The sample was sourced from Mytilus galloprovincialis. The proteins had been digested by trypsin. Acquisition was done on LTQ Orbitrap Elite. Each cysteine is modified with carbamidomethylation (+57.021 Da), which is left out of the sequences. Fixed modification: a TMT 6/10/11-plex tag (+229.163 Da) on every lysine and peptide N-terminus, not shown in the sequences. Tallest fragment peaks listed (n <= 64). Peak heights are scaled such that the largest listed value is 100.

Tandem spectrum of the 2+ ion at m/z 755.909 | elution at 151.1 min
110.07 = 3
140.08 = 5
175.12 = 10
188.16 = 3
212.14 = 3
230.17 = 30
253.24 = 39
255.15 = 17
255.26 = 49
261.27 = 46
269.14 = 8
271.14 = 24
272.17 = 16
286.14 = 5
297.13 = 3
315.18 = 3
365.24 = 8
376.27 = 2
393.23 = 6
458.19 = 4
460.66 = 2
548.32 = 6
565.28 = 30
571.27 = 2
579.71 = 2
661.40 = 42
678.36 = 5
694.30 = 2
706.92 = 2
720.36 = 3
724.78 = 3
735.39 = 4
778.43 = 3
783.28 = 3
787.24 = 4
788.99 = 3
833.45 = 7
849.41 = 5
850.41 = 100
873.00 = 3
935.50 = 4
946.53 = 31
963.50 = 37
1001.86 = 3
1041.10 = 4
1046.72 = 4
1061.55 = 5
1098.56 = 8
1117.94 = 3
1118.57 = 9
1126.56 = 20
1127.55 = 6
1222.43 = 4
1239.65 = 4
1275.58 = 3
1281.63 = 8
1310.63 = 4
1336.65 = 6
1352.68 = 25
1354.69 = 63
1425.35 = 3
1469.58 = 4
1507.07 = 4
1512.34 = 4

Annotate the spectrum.
175.12 is y_1 +R; 272.17 is y_2 +P; 548.32 is y_4 +YI; 661.40 is y_5 +I; 833.45 is y_7 +GD; 946.53 is y_8 +I; 393.23 is b_1 +Y; 565.28 is b_3 +GD; 735.39 is b_5 +IG; 850.41 is b_6 +D; 963.50 is b_7 +I; 1126.56 is b_8 +Y; 1239.65 is b_9 +I; 255.15 is y_2-NH3; 365.24 is a_1; 935.50 is a_7; 1098.56 is a_8; 286.14 is int(GDI); 230.17 is tag ion

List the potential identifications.
* YGDIGDIYIPR - secure, 99%

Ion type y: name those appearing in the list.
y1, y2, y4, y5, y7 and y8.

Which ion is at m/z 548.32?
Assignment for m/z 548.32: y_4, i.e. the last 4 residues (YIPR), charge 1+.

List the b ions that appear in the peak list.
b1, b3, b5, b6, b7, b8 and b9.